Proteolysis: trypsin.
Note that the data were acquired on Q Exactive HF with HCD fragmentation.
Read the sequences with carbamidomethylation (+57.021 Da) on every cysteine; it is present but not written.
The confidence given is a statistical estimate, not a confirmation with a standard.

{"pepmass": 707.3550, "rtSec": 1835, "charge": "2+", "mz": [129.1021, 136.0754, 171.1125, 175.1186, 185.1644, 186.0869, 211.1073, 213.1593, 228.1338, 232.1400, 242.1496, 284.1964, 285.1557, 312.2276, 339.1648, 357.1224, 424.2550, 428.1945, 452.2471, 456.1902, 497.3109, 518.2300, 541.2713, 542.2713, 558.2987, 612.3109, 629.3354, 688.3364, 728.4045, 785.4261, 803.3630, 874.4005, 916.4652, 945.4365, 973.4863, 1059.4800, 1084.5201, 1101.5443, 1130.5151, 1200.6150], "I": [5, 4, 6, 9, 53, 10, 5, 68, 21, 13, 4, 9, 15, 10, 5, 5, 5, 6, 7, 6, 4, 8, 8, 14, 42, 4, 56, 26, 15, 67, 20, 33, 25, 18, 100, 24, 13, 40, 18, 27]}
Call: LGIANAADGINGDGR - firm
Molecular formula: C57H96N20O22
Monoisotopic mass: 1412.7008 Da
Share of listed intensity explained: 25%
Backbone bonds with an ion: 10 of 14
Neutral mass: 1412.695 Da
Order taken from the database: L1-G2, G9-I10, N11-D13
What each peak is: y1 +R at 175.12, y2 +G at 232.14, y5 +NGD at 518.23, y7 +GI at 688.34, y8 +D at 803.36, y9 +A at 874.40, y10 +A at 945.44, y11 +N at 1059.48, y12 +A at 1130.52, b2 +LG at 171.11, b3 +I at 284.20, b5-17 at 452.25, int GIA at 242.15, int GIN at 285.16